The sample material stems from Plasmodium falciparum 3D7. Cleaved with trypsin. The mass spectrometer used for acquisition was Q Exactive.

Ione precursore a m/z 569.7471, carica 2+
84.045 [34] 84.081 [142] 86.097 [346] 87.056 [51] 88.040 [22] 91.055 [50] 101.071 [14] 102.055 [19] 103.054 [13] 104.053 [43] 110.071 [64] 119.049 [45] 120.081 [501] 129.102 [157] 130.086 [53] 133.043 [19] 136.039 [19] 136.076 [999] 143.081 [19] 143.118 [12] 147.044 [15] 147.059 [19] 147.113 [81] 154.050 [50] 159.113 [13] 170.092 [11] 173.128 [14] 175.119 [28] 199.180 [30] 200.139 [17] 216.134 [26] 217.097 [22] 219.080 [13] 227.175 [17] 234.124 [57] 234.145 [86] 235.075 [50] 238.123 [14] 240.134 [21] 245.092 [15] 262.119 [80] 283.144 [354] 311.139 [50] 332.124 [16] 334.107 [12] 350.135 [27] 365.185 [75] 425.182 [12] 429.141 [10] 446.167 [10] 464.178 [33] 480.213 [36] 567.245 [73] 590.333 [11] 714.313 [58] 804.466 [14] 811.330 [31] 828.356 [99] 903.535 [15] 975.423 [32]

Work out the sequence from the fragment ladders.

The uncharged mass of the precursor at m/z 569.7471 (2+) is 1137.480 Da.

y ladder, starting at 19.018 for water plus a proton, read from the C-terminus:
y1 147.113: +128.095 = K
y2 234.145: +87.032 = S
y3 365.185: +131.040 = M
y4 480.213: +115.028 = D
y5 567.245: +87.032 = S
y6 714.313: +147.068 = F
y7 828.356: +114.043 = N
y8 975.423: +147.067 = F
Subtracting the last y ion from MH+: 163.06 = Y

b fragments, read from the N-terminus, starting with one proton (1.007):
b2 311.139: +310.132 = possibly F + Y (order not shown)
b3 425.182: +114.043 = N

Peptide matched to the spectrum: YFNFSDMSK, computed mass 1137.480 Da.

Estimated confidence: 99%
Fragment matches:
ion	m/z
immonium K-NH3	84.081
immonium N	87.056
immonium D	88.040
immonium M	104.053
immonium F	120.081
y1-H2O	129.102
y1-NH3	130.086
immonium Y	136.076
y1	147.113
y2-H2O	216.134
internal MS	219.080
internal FN-CO	234.124
y2	234.145
internal FN	262.119
a2	283.144
b2	311.139
internal FSD-H2O	332.124
internal SDM	334.107
internal FSD	350.135
y3	365.185
b3	425.182
internal NFSD	464.178
y4	480.213
y5	567.245
y6	714.313
y7-NH3	811.330
y7	828.356
y8	975.423